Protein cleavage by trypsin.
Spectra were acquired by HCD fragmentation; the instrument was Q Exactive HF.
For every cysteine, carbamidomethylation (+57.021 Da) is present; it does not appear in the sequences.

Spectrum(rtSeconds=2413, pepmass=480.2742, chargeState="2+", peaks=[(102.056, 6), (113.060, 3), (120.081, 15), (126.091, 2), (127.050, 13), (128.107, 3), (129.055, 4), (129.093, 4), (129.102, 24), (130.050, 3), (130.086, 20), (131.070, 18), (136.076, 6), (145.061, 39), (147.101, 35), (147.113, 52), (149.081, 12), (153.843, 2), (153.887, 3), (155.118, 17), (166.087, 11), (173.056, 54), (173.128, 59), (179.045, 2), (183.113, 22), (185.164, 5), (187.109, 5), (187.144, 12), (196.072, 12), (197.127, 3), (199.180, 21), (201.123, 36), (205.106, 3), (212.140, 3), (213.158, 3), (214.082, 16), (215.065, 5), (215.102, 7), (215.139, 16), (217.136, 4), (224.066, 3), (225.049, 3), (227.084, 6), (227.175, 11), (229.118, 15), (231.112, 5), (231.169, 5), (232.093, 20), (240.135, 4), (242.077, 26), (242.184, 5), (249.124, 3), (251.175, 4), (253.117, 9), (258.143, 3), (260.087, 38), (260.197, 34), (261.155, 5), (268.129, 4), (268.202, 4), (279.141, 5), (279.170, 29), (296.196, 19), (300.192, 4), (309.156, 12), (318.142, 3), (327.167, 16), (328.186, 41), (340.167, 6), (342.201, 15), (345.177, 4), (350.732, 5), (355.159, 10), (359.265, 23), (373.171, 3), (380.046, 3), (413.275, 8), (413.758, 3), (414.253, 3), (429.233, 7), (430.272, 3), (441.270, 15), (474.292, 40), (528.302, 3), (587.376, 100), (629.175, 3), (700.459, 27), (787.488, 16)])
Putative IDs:
#1 DGSIIDVIK 99%
Formula: C42H74N10O15 | Monoisotopic mass: 958.5335 Da | Error: +0.3 ppm | Cleavages seen: 7 of 8 | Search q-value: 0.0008 | Precursor neutral mass: 958.534 Da
Annotation:
m/z 147.113: y1
m/z 260.197: y2
m/z 359.265: y3
m/z 474.292: y4
m/z 587.376: y5
m/z 700.459: y6
m/z 350.732: y6(2+)
m/z 787.488: y7
m/z 173.056: b2
m/z 260.087: b3
m/z 373.171: b4
m/z 129.102: y1-18
m/z 130.086: y1-17
m/z 242.184: y2-18
m/z 413.758: y8-18(2+)
m/z 242.077: b3-18
m/z 355.159: b4-18
m/z 145.061: a2
m/z 232.093: a3
m/z 345.177: a4
m/z 173.128: SI-28 internal
m/z 183.113: SI-18 internal
m/z 185.164: VI-28 internal
m/z 187.109: DV-28 internal
m/z 199.180: II-28 internal
m/z 201.123: SI internal
m/z 213.158: VI internal
m/z 215.102: DV internal
m/z 227.175: II internal
m/z 229.118: ID internal
m/z 240.135: GSI-18 internal
m/z 258.143: GSI internal
m/z 328.186: IDV internal
m/z 342.201: IID internal
m/z 429.233: SIID internal
m/z 441.270: IIDV internal